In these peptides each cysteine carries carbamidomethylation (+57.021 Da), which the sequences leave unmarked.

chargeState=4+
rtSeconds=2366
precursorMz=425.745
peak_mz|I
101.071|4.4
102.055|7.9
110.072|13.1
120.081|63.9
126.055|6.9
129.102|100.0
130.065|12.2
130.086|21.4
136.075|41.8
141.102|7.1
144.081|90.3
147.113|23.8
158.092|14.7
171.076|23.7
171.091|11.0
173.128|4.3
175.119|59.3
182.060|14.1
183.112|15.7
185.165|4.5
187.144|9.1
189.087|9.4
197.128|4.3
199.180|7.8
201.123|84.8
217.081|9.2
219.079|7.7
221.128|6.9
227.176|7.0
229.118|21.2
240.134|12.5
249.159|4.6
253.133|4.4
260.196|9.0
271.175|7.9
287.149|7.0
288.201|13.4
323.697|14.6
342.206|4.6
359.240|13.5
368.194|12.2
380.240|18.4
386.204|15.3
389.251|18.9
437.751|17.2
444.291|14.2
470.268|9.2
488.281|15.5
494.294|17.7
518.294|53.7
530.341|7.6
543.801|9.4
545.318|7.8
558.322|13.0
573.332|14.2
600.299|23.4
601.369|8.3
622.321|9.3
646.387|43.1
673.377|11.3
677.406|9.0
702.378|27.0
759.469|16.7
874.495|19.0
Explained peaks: 101.071 immonium Q, 102.055 immonium E, 120.081 b2-H2O++, 158.092 y1-NH3, 175.119 y1, 240.134 b2-NH3, 271.175 y2-NH3, 288.201 y2, 323.697 y5++, 368.194 b3-H2O, 380.240 y6++, 386.204 b3, 389.251 y3, 437.751 y7++, 494.294 y8++, 518.294 y4, 600.299 b5, 646.387 y5, 759.469 y6, 874.495 y7
Leading candidate: KQEVDILDLKETLR
Reliability: very high, 99%
PTMs: none | Theoretical neutral mass: 1698.9516 Da | Intensity explained: 38% | Backbone bonds with an ion: 10 of 13 | Protein match: Kinesin-like protein KIF15 (KIF15, Q9NS87) | Protein positions: 1035-1048 | Stretches of unproven order: K1-E3, V4-D5

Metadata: Taxon: Homo sapiens. Sample conditions: strain: SW480; material: colon carcinoma cells; treatment: KP1537; extract: cytoplasmic fraction; method: shotgun LC-MS/MS, Q Exactive. Digest: trypsin. Fragmentation by HCD.